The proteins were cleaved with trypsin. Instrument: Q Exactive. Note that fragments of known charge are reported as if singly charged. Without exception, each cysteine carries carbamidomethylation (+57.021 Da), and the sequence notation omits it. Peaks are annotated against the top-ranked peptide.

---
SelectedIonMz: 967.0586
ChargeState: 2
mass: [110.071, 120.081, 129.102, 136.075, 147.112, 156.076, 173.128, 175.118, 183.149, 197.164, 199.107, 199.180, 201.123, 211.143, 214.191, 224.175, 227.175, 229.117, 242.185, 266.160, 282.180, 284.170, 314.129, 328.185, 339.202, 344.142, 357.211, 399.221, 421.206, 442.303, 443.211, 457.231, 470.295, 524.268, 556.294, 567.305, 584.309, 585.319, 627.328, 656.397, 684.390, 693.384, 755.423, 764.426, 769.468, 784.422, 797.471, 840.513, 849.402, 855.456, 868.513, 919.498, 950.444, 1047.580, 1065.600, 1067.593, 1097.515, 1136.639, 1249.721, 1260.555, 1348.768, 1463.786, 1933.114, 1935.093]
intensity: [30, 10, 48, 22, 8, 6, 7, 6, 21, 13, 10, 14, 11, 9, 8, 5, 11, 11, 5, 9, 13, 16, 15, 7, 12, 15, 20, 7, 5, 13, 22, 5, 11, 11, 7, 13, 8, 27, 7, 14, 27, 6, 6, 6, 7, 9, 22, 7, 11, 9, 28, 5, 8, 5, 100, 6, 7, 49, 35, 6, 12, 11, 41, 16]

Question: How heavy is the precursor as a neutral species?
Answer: A neutral mass of 1932.103 Da follows from (m/z − 1.00728) × 2.

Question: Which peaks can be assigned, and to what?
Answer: 110.071 [imm. H], 129.102 [y_1-H2O], 147.112 [y_1], 173.128 [SL-CO internal], 183.149 [PL-CO internal], 201.123 [SL internal], 211.143 [PL internal], 214.191 [a_2], 224.175 [b_2-H2O], 229.117 [ID internal], 242.185 [b_2], 266.160 [y_2-H2O], 282.180 [LAP internal], 284.170 [y_2], 328.185 [IDV internal], 339.202 [b_3-H2O], 344.142 [DID internal], 357.211 [b_3], 399.221 [DVLA internal], 442.303 [a_4], 443.211 [DIDV internal], 470.295 [b_4], 567.305 [b_5-H2O], 584.309 [y_6], 585.319 [b_5], 656.397 [a_6], 684.390 [b_6], 784.422 [y_8], 797.471 [b_7], 840.513 [a_8], 855.456 [y_9], 868.513 [b_8], 1047.580 [y_11-H2O], 1065.600 [y_11], 1136.639 [y_12], 1249.721 [y_13], 1348.768 [y_14], 1933.114 [precursor]

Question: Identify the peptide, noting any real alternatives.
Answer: KIDIDVLAPLASLGATAHK
Chance of being right: 0.99

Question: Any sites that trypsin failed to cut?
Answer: 1 missed, following K1.